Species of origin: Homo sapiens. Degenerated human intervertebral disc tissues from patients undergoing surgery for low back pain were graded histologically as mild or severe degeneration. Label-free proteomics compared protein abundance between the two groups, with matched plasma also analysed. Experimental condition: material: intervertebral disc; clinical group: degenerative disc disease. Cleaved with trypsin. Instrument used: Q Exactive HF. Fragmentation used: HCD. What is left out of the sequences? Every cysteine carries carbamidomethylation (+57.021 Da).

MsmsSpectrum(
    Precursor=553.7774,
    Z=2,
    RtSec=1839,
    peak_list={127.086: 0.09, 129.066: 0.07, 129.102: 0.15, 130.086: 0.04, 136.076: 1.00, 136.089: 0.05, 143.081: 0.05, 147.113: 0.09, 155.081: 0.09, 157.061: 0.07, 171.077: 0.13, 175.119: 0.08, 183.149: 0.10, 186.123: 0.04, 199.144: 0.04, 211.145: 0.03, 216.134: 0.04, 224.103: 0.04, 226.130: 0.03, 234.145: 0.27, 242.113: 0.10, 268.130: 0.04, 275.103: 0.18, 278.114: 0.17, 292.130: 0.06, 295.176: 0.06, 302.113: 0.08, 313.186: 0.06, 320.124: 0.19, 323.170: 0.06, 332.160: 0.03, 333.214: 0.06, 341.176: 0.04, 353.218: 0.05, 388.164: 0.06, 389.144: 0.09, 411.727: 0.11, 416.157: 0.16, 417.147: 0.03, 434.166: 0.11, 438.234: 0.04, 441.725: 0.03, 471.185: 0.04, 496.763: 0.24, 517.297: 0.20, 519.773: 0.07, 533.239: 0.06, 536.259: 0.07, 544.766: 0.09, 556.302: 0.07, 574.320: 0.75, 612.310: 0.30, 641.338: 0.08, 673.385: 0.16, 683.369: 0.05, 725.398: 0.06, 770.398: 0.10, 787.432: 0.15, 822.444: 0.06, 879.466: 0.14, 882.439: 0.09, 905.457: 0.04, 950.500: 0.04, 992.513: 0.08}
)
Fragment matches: 147.11: y1 +K | 234.15: y2 +S | 333.21: y3 +V | 517.30: y5 +PS | 574.32: y6 +G | 673.39: y7 +V | 787.43: y8 +N | 950.50: y9 +Y | 157.06: b1 +(fo)-Q | 320.12: b2 +Y | 434.17: b3 +N | 533.24: b4 +V | 129.10: y1-18 | 130.09: y1-17 | 216.13: y2-18 | 556.30: y6-18 | 770.40: y8-17 | 302.11: b2-18 | 416.16: b3-18 | 129.07: a1 | 292.13: a2 | 544.77: precursor-18^2 | 127.09: internal GP-28 | 155.08: internal GP | 224.10: internal GPS-18 | 242.11: internal GPS | 278.11: internal YN | 136.08: Imm-Y
Candidate: (fo)-QYNVGPSVSK, 0.90
PTMs: formylation on the N-terminus | Molecular formula: C48H75N13O17 | Calculated monoisotopic mass: 1105.5404 Da | Taxon: Homo sapiens | Stretches of unproven order: P6-S7